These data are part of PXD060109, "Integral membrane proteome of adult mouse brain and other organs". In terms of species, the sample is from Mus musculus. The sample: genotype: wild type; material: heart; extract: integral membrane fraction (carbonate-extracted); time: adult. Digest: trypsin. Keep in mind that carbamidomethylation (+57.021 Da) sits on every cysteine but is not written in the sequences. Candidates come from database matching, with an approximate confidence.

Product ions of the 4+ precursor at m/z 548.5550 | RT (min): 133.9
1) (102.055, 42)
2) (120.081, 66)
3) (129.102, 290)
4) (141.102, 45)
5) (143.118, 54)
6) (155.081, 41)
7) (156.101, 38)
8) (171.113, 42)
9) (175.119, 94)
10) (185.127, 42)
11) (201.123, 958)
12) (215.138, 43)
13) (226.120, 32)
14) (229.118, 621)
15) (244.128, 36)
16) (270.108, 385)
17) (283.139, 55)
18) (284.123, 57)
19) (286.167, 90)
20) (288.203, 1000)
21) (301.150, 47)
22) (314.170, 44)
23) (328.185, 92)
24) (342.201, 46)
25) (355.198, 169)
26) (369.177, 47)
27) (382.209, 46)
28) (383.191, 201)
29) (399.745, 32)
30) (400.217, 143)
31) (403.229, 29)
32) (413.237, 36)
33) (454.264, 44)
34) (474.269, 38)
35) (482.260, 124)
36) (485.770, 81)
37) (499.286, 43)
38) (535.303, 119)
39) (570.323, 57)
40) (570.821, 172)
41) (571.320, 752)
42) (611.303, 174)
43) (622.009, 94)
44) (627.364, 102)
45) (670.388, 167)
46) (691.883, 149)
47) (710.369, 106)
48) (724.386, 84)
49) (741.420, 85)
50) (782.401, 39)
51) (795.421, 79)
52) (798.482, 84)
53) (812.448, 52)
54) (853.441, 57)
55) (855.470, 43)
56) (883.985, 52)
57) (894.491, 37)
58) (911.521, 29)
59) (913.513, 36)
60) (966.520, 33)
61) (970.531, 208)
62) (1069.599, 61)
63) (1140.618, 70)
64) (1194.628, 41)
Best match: DIVPGDIVEIAVGDKVPADIR
Certainty: near certain
Molecular formula: C97H163N25O32; Precursor error: +0.6 ppm; Matched intensity: 83%; Bonds covered: 18 of 20; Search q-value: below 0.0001; Observed mass: 2190.191 Da
Fragment matches: {"175.12": "y1", "288.20": "y2", "403.23": "y3", "474.27": "y4", "571.32": "y5", "286.17": "y5^2+", "670.39": "y6", "798.48": "y7", "399.75": "y7^2+", "913.51": "y8", "970.53": "y9", "485.77": "y9^2+", "1069.60": "y10", "535.30": "y10^2+", "570.82": "y11^2+", "627.36": "y12^2+", "691.88": "y13^2+", "741.42": "y14^2+", "855.47": "y16^2+", "883.99": "y17^2+", "622.01": "y18^3+", "229.12": "b2", "328.19": "b3", "482.26": "b5", "710.37": "b7", "201.12": "a2", "454.26": "a5", "143.12": "internal-AV-CO", "155.08": "internal-PG", "171.11": "internal-AV", "185.13": "internal-IA", "244.13": "internal-DK", "270.11": "internal-PGD", "284.12": "internal-PAD", "301.15": "internal-GDK", "314.17": "internal-EIA", "342.20": "internal-IVE", "369.18": "internal-VPGD", "383.19": "internal-PGDI", "400.22": "internal-VGDK", "413.24": "internal-VEIA", "611.30": "internal-PGDIVE", "102.06": "Imm-E"}